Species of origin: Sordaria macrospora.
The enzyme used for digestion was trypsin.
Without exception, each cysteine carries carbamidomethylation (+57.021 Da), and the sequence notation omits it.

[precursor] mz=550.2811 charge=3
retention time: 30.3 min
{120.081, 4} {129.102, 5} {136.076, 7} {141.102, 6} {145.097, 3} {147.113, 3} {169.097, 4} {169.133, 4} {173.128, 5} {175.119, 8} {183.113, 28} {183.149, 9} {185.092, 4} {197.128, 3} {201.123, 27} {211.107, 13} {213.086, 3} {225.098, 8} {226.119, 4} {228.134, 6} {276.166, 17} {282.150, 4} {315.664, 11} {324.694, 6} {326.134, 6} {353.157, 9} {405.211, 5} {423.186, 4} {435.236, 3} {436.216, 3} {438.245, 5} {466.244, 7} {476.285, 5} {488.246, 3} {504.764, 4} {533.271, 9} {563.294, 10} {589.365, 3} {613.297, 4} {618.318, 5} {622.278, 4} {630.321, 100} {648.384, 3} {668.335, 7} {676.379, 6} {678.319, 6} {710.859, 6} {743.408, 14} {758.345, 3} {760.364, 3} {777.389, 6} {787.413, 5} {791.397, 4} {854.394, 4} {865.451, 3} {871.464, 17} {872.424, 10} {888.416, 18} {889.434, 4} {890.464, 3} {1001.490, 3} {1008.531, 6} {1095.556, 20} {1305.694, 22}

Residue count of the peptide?
Residues: 14.

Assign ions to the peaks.
175.119 (y1+), 185.092 (int(DP-CO)), 201.123 (a2+), 211.107 (b2-H2O+), 213.086 (int(DP)), 225.098 (int(SH)), 226.119 (int(PQ)), 276.166 (y2+), 315.664 (y5++), 326.134 (b3-H2O+), 353.157 (int(SHQ)), 405.211 (y3+), 423.186 (b4-H2O+), 435.236 (int(PISH)), 466.244 (int(ISHQ)), 504.764 (y8++), 533.271 (y4+), 563.294 (int(PISHQ)), 613.297 (y5-NH3+), 630.321 (y5+), 676.379 (int(PISHQI)), 710.859 (y12++), 743.408 (y6+), 760.364 (b7-H2O+), 871.464 (y7+), 888.416 (b8-H2O+), 1008.531 (y8+), 1095.556 (y9+), 1305.694 (y11+)

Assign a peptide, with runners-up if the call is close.
EVDPISHQIPQETR, very high

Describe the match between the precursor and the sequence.
From the calculated m/z, 550.2812, an error of -0.1 ppm follows.

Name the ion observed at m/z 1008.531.
That peak, m/z 1008.531, is y8+: the last 8 residues (HQIPQETR), charge 1+.

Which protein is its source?
DNA replication complex GINS protein SLD5 (SMACR_04856, A0A8S8ZWF6), residues 9 to 22.

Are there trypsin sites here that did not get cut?
Count: 0.